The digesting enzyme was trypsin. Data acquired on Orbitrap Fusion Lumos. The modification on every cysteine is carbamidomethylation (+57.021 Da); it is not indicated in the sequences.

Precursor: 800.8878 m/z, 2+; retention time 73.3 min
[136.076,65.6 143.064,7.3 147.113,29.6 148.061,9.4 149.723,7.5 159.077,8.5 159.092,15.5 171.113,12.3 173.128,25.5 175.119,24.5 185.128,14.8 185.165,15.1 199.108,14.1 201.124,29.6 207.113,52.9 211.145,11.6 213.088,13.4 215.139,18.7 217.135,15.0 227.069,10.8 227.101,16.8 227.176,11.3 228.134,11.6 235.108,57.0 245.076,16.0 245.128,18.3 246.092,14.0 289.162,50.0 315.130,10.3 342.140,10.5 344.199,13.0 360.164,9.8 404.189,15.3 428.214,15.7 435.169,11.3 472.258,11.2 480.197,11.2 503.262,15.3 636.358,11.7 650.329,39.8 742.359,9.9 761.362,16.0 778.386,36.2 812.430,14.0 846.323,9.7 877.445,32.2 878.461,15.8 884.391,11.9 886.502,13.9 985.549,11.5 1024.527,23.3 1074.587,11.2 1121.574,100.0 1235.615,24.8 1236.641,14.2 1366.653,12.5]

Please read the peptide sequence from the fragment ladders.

Precursor record: m/z 800.8878 | charge 2+ | neutral mass 1599.761 Da.

y series read C-terminus first; origin at water plus a proton (19.018):
y1 175.119: +156.101 = R
y? 289.162: +114.043 = a gap consistent with N, or G + G
y? 404.189: +115.027 = D
y? 503.262: +99.073 = V
y? 650.329: +147.067 = F
y? 778.386: +128.057 = Q
y? 877.445: +99.059 = V
y? 1024.527: +147.082 = F
y? 1121.574: +97.047 = P
y? 1235.615: +114.041 = N
y? 1366.653: +131.038 = M
From: last y ion; to: whole peptide (MH+); difference: 234.12 = a mass that would fit A + Y, or F + S, or H + P

With a proton (1.007) as the starting point, the b ladder from the N-terminus reads:
b2 235.108: +234.101 = a mass that would fit A + Y, or F + S, or H + P
b4 480.197: +245.089 = a mass that would fit M + N

Putting the steps together: [gap 234.101]MNPFVQFVD[gap 114.043]R. This is not a full sequence.

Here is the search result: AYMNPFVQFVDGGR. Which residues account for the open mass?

234.101 = AY (calculated 234.100)
114.043 = GG (calculated 114.043)
The peptide's calculated mass is 1599.750 Da.

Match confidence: secure
Peak identities:
* 136.076 = immonium Y
* 175.119 = y1
* 207.113 = a2
* 217.135 = PF-28 internal
* 228.134 = VQ internal
* 235.108 = b2
* 245.128 = PF internal
* 246.092 = MN internal
* 289.162 = y3
* 344.199 = PFV internal
* 404.189 = y4
* 472.258 = PFVQ internal
* 480.197 = b4
* 503.262 = y5
* 650.329 = y6
* 761.362 = y7-17
* 778.386 = y7
* 877.445 = y8
* 1024.527 = y9
* 1121.574 = y10
* 1235.615 = y11
* 1366.653 = y12